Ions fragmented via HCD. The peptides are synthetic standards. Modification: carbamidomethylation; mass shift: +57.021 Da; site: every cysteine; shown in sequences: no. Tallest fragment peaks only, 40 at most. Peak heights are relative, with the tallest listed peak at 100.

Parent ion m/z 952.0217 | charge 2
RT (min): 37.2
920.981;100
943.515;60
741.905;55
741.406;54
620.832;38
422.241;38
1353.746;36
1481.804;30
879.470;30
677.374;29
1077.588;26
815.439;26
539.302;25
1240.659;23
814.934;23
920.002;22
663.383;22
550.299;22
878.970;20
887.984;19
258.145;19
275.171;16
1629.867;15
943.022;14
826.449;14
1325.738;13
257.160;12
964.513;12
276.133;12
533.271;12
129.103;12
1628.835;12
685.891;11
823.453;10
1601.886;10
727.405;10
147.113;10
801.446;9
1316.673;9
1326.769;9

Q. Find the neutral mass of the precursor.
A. Mass (neutral) 1902.029 Da, computed as (m/z − 1.00728) × 2.

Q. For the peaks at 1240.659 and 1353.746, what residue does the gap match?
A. The interval measures 113.087 and matches leucine or isoleucine (L/I), residue mass 113.084.

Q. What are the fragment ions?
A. y1-H2O (129.10); y1 (147.11); y2-H2O (257.16); y2-NH3 (258.15); y2 (275.17); int(QF) (276.13); y3 (422.24); y4-NH3 (533.27); b10(2+) (539.30); y4 (550.30); b11(2+) (620.83); y5 (663.38); b12(2+) (677.37); b13(2+) (741.41); b13(2+)+i (741.91); b14(2+) (814.93); b14(2+)+i (815.44); y6 (826.45); b15(2+) (878.97); b15(2+)+i (879.47); precursor-H2O(2+) (943.02); precursor-NH3(2+) (943.52); b9 (964.51); b10 (1077.59); b11 (1240.66); b12 (1353.75); b13 (1481.80)

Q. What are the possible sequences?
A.
1) AGPGFHRQLLYLQFQK, probability 0.99

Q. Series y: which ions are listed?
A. y1, y2, y3, y4, y5 and y6.

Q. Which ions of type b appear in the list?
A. b9, b10, b11, b12, b13, b14 and b15.

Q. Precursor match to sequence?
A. The theoretical value, m/z 952.0205, yields a relative error of +1.3 ppm.